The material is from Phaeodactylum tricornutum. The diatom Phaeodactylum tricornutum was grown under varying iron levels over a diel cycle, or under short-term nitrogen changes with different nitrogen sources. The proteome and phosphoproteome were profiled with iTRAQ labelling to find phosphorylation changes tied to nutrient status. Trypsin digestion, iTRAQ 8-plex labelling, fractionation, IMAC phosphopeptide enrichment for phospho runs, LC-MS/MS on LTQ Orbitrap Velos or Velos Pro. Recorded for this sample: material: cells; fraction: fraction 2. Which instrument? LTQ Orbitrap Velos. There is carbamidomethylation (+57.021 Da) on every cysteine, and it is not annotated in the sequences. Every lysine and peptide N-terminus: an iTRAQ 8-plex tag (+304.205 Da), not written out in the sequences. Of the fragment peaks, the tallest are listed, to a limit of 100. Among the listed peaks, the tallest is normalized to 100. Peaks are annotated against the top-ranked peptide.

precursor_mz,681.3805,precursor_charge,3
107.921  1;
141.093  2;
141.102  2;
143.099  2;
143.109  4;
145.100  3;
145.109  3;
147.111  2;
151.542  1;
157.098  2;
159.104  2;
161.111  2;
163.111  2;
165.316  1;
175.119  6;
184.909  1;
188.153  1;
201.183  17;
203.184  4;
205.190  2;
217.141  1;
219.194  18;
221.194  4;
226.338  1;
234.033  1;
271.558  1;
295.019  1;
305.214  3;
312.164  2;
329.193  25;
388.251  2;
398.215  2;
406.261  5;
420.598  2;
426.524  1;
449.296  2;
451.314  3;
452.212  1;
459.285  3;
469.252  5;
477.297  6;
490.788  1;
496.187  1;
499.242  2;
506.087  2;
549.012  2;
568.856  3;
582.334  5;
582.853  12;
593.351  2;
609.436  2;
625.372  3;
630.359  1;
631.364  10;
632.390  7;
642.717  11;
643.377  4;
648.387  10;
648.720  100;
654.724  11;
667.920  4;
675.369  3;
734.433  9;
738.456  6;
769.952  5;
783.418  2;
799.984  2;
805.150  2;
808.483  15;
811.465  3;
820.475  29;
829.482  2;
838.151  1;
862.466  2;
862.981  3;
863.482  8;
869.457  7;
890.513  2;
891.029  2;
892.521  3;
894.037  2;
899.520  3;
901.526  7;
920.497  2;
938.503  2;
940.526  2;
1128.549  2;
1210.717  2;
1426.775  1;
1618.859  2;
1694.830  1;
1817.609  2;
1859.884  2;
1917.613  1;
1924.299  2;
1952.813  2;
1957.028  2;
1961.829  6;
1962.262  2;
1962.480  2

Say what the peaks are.
175.12 is y1 | 329.19 is y3 | 496.19 is y4 | 783.42 is y11++ | 406.26 is b1 | 477.30 is b2 | 625.37 is b6++ | 738.46 is b8++ | 312.16 is y3-NH3 | 398.22 is y4-H3PO4 | 469.25 is y5-H3PO4 | 582.33 is y6-H3PO4 | 938.50 is y9-H3PO4 | 734.43 is y11-H3PO4++ | 1618.86 is y12-H2O | 769.95 is y12-H3PO4++ | 459.29 is b2-H2O | 808.48 is b10-H3PO4++ | 648.72 is precursor-H3PO4+++ | 305.21 is whole tag

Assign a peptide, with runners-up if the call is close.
{"TAPKENLLAS[Phospho]PGR": "firm, 99%"}

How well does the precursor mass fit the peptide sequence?
Since the calculated m/z is 681.3800, the error works out to +0.7 ppm.

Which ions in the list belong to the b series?
b1, b2, b6 and b8.

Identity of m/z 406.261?
What appears at m/z 406.261 is b1, namely the first residue (T), charge 1+.